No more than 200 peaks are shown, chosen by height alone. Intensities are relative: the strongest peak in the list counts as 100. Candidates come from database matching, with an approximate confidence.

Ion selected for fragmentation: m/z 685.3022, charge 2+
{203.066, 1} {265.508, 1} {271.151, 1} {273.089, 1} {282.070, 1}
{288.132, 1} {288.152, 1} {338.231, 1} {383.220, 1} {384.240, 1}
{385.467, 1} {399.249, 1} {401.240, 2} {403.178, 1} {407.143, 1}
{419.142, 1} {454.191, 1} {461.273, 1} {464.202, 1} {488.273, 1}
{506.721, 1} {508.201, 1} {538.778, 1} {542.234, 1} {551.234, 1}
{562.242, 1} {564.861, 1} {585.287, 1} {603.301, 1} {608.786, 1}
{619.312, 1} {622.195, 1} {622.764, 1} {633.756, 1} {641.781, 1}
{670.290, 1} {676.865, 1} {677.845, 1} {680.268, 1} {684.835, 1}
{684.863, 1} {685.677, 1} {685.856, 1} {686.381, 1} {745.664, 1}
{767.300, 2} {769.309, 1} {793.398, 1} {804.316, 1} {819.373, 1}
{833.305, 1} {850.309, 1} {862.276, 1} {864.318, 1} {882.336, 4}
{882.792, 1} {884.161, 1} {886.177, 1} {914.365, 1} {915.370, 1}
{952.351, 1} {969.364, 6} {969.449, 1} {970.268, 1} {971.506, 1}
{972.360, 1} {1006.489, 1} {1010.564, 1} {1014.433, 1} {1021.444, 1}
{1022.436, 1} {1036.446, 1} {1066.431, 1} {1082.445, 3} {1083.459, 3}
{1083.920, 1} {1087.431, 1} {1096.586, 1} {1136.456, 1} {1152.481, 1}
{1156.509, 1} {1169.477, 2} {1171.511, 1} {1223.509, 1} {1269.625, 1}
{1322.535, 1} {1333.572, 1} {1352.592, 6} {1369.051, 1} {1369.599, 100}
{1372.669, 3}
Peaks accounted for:
464.202  y4
551.234  y5
680.268  y6
767.300  y7
882.336  y8
969.364  y9
1082.445  y10
1169.477  y11
288.152  b2
401.240  b3
488.273  b4
603.301  b5
819.373  b7
1021.444  b9
1136.456  b10
1223.509  b11
864.318  y8-H2O
952.351  y9-NH3
585.287  b5-H2O
1369.599  precursor
Top candidate: K[Lactyl]SLSDSESDDSK, 0.40 / anything else, 0.60

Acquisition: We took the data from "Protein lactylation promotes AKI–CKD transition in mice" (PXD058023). The sample under study is from Mus musculus. Sample details: material: kidney. The protein sample was treated with trypsin for digestion. The instrument in this experiment was timsTOF Pro. Multiply charged fragments may be listed at their singly charged m/z, since the data were charge-deconvoluted.